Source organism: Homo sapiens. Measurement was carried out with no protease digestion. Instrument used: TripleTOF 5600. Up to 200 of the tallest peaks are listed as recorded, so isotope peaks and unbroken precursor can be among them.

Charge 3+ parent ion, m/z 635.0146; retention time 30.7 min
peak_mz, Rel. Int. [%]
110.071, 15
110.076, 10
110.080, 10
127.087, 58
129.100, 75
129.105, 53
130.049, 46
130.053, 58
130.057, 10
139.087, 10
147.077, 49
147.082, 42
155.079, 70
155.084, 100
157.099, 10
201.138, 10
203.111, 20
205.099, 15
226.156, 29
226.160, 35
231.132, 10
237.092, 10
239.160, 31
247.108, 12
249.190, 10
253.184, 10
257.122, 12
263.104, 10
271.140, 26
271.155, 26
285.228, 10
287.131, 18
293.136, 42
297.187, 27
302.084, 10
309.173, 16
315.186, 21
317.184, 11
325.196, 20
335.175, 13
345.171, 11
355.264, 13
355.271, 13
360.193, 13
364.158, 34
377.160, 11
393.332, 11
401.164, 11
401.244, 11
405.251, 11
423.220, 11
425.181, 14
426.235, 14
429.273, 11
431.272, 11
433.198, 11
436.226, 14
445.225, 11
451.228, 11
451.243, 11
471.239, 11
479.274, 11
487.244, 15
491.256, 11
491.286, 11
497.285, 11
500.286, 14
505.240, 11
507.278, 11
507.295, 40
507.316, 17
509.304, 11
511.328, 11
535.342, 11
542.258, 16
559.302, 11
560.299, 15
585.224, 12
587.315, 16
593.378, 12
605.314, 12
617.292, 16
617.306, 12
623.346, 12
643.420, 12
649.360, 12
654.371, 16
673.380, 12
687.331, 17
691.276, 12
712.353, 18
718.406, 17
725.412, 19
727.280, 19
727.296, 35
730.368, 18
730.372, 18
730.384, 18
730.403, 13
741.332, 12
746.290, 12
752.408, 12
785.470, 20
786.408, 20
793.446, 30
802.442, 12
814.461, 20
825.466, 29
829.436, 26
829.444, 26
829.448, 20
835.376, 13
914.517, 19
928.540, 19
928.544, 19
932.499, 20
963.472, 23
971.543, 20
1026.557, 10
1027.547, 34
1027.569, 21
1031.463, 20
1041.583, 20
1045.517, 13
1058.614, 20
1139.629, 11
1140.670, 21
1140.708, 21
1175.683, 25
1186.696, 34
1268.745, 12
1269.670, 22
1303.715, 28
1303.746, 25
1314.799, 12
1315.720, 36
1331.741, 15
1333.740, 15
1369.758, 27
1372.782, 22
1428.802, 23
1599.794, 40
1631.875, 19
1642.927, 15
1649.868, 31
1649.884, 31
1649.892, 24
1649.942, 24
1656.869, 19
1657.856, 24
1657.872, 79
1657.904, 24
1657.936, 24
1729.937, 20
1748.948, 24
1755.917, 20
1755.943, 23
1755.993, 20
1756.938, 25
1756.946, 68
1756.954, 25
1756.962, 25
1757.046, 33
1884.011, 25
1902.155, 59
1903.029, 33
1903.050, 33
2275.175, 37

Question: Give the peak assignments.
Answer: 147.077 is y1, 423.220 is y8^2, 932.499 is y9, 1045.517 is y10, 587.315 is y11^2, 725.412 is y13^2, 1649.868 is y15, 825.466 is y15^2, 1748.948 is y16, 155.084 is b2, 325.196 is b4, 617.292 is b6, 730.372 is b7, 971.543 is b9, 1058.614 is b10, 1186.696 is b11, 1315.720 is b12, 1428.802 is b13, 1657.872 is b16, 829.444 is b16^2, 1756.946 is b17, 130.049 is y1-NH3, 401.164 is y4-NH3, 1027.547 is y10-H2O, 1268.745 is y12-H2O, 1269.670 is y12-NH3, 1631.875 is y15-H2O, 914.517 is y17-H2O^2, 436.226 is b5-H2O, 712.353 is b7-H2O, 1041.583 is b10-NH3, 649.360 is b12-H2O^2, 127.087 is a2, 226.156 is a3, 297.187 is a4, 1903.029 is p, 345.171 is int(SKE), 355.271 is int(LKI), 405.251 is int(YLK)

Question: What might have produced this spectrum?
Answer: GPVAEYLKISKEIGGDVQ
Est. probability: 0.99

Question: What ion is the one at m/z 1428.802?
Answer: Peak at m/z 1428.802, assigned b13: the first 13 residues (GPVAEYLKISKEI), charge 1+.

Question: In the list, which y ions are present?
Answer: y1, y8, y9, y10, y11, y13, y15 and y16.